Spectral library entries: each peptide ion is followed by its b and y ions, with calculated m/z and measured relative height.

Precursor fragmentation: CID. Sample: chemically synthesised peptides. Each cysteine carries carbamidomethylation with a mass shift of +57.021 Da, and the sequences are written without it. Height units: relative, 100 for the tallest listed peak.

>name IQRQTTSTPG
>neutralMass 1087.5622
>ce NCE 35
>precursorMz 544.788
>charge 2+
173.092[28] [y2];
242.150[2] [b2];
274.140[4] [y3];
398.251[1] [b3];
458.746[6] [b8++];
462.219[2] [y5];
507.272[4] [b9++];
627.357[3] [b5];
691.326[1] [y7];
728.405[5] [b6];
815.437[9] [b7];
847.427[6] [y8];
916.485[100] [b8]
//

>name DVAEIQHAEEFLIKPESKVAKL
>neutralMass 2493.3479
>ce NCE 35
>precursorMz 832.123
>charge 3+
260.197[4] [y2];
286.140[6] [b3];
331.234[6] [y3];
387.740[4] [y7++];
415.182[14] [b4];
436.266[4] [y8++];
500.314[12] [y9++];
528.266[8] [b5];
556.856[4] [y10++];
561.757[6] [b10++];
613.398[8] [y11++];
635.291[22] [b11++];
645.429[8] [y6];
656.325[4] [b6];
686.932[16] [y12++];
691.833[12] [b12++];
748.375[8] [b13++];
751.453[6] [y13++];
774.472[6] [y7];
793.384[24] [b7];
812.422[4] [b14++];
815.974[10] [y14++];
851.493[18] [y15++];
864.421[6] [b8];
871.525[100] [y8];
920.022[65] [y16++];
925.470[2] [b16++];
968.986[4] [b17++];
984.052[43] [y17++];
993.464[10] [b9];
999.620[22] [y9];
1033.034[6] [b18++];
1040.594[51] [y18++];
1082.568[10] [b19++];
1105.115[27] [y19++];
1112.704[10] [y10];
1118.086[51] [b20++];
1122.506[27] [b10];
1140.634[35] [y20++];
1269.575[18] [b11];
1372.856[2] [y12];
1382.659[20] [b12];
1495.743[29] [b13]
//

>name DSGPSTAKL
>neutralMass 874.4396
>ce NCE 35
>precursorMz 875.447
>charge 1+
260.197[2] [y2];
331.234[4] [y3];
357.140[5] [b4];
432.282[5] [y4];
444.173[1] [b5];
519.314[2] [y5];
545.220[7] [b6];
616.366[39] [y6];
673.388[23] [y7];
744.352[15] [b8];
760.420[100] [y8]
//

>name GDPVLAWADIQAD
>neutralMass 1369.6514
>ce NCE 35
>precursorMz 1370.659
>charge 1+
482.261[2] [b5];
553.298[5] [b6];
739.377[17] [b7];
810.414[22] [b8];
818.368[11] [y7];
889.405[5] [y8];
925.441[14] [b9];
1002.489[5] [y9];
1038.526[100] [b10];
1166.584[50] [b11];
1198.610[12] [y11];
1237.621[78] [b12]
//

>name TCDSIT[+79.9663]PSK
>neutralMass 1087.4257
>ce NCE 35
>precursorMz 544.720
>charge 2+
234.145[8] [y2];
262.086[38] [b2];
313.151[3] [y5++];
331.198[28] [y3];
356.667[1] [y6++];
377.113[16] [b3];
414.181[11] [y7++];
464.145[9] [b4];
494.196[21] [y8++];
512.212[55] [y4];
577.229[8] [b5];
625.296[11] [y5];
712.328[24] [y6];
758.243[1] [b6];
827.355[100] [y7];
942.327[2] [b8];
987.385[1] [y8]
//

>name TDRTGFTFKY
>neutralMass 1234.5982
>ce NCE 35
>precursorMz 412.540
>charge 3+
182.081[11] [y1];
217.082[7] [b2];
229.126[5] [y3++];
237.619[3] [b4++];
266.130[5] [b5++];
279.650[42] [y4++];
310.176[10] [y2];
339.664[34] [b6++];
353.184[22] [y5++];
373.183[10] [b3];
381.695[27] [y6++];
390.188[21] [b7++];
432.219[3] [y7++];
457.245[58] [y3];
474.231[5] [b4];
510.269[30] [y8++];
527.769[16] [b9++];
531.252[19] [b5];
558.292[100] [y4];
567.783[53] [y9++];
678.321[25] [b6];
705.361[5] [y5];
762.382[1] [y6];
863.430[1] [y7];
926.437[5] [b8]
//

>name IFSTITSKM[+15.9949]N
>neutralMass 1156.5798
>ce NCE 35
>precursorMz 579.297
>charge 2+
261.160[17] [b2];
280.096[11] [y2];
348.192[8] [b3];
405.705[6] [y7++];
408.191[14] [y3];
439.753[6] [b8++];
449.239[16] [b4];
495.223[23] [y4];
513.270[80] [b9++];
522.755[28] [y9++];
562.324[100] [b5];
596.271[62] [y5];
663.371[6] [b6];
709.355[20] [y6];
750.403[2] [b7];
810.403[11] [y7];
878.498[14] [b8];
897.435[45] [y8];
1025.534[12] [b9]
//

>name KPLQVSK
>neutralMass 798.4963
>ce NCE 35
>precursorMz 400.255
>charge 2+
147.113[6] [y1];
226.155[13] [b2];
234.145[5] [y2];
283.687[2] [b5++];
287.682[1] [y5++];
327.203[4] [b6++];
333.213[3] [y3];
336.208[16] [y6++];
339.239[3] [b3];
461.272[4] [y4];
467.298[5] [b4];
566.366[7] [b5];
574.356[11] [y5];
653.398[14] [b6];
671.409[100] [y6]
//

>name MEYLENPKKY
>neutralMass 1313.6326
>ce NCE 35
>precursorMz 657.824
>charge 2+
261.090[49] [b2];
310.176[37] [y2];
389.708[2] [y6++];
424.154[58] [b3];
438.271[10] [y3];
446.250[4] [y7++];
503.239[2] [b8++];
527.782[100] [y8++];
535.324[50] [y4];
537.238[14] [b4];
567.287[26] [b9++];
592.303[22] [y9++];
649.367[53] [y5];
666.280[7] [b5];
778.409[49] [y6];
780.323[21] [b6];
877.376[3] [b7];
891.493[46] [y7];
1005.471[16] [b8];
1054.557[61] [y8];
1133.566[13] [b9];
1183.599[9] [y9]
//

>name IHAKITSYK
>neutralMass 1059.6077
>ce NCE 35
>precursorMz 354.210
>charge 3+
147.113[3] [y1];
225.645[3] [b4++];
249.632[2] [y4++];
251.150[26] [b2];
282.187[5] [b5++];
306.174[7] [y5++];
310.176[1] [y2];
322.187[4] [b3];
332.711[3] [b6++];
370.221[3] [y6++];
397.208[16] [y3];
405.740[80] [y7++];
450.282[8] [b4];
457.758[4] [b8++];
474.269[100] [y8++];
498.256[18] [y4];
563.366[1] [b5];
611.340[10] [y5];
739.435[1] [y6]
//

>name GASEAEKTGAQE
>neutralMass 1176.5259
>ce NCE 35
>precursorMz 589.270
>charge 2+
216.098[6] [b3];
276.119[15] [y2];
317.164[1] [y6++];
345.140[9] [b4];
347.156[9] [y3];
404.178[14] [y4];
416.178[23] [b5];
417.204[5] [y8++];
451.714[8] [b10++];
481.725[5] [y9++];
505.225[33] [y5];
515.744[100] [b11++];
525.241[55] [y10++];
545.220[52] [b6];
560.759[2] [y11++];
633.320[51] [y6];
673.315[33] [b7];
762.363[90] [y7];
774.363[34] [b8];
831.384[22] [b9];
833.400[61] [y8];
902.421[55] [b10];
962.443[5] [y9];
1030.480[22] [b11];
1049.475[3] [y10]
//

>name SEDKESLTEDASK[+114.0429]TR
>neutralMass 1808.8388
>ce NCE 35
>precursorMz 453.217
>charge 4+
175.119[3] [y1];
217.082[16] [b2];
226.129[2] [y5+++];
230.606[5] [b4++];
259.656[4] [y3++];
276.167[17] [y2];
295.127[5] [b5++];
303.172[11] [y4++];
332.109[2] [b3];
338.643[39] [b6++];
341.168[10] [y8+++];
395.185[9] [b7++];
396.204[9] [y6++];
407.874[3] [y10+++];
445.709[4] [b8++];
460.204[3] [b4];
493.586[7] [y12+++];
510.230[3] [b9++];
511.249[78] [y8++];
518.305[13] [y3];
531.929[100] [y13+++];
545.916[2] [b14+++];
567.743[26] [b10++];
574.943[7] [y14+++];
589.246[5] [b5];
603.262[4] [b11++];
605.337[16] [y4];
611.307[5] [y10++];
646.778[2] [b12++];
676.278[12] [b6];
789.362[5] [b7];
791.401[6] [y6];
890.410[1] [b8]
//

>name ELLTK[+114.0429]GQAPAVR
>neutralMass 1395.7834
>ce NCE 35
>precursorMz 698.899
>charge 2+
243.134[5] [b2];
274.187[3] [y2];
345.224[3] [y3];
356.218[3] [b3];
442.277[100] [y4];
442.745[14] [b7++];
457.266[10] [b4];
470.770[13] [y8++];
513.314[46] [y5];
521.294[50] [y9++];
526.790[1] [b9++];
577.836[48] [y10++];
611.843[1] [b11++];
634.378[6] [y11++];
641.373[18] [y6];
756.425[3] [b6];
884.484[12] [b7];
940.532[22] [y8];
955.521[32] [b8];
1041.580[17] [y9];
1052.573[1] [b9];
1123.611[1] [b10];
1154.664[3] [y10];
1222.679[11] [b11]
//

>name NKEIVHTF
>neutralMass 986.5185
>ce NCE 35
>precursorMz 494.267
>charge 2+
166.086[4] [y1];
243.145[8] [b2];
267.134[11] [y2];
361.203[8] [b6++];
372.188[9] [b3];
373.198[1] [y6++];
404.193[12] [y3];
411.727[25] [b7++];
437.245[6] [y7++];
485.272[100] [b4];
503.261[5] [y4];
584.340[8] [b5];
616.345[10] [y5];
721.399[15] [b6];
745.388[25] [y6];
822.447[2] [b7]
//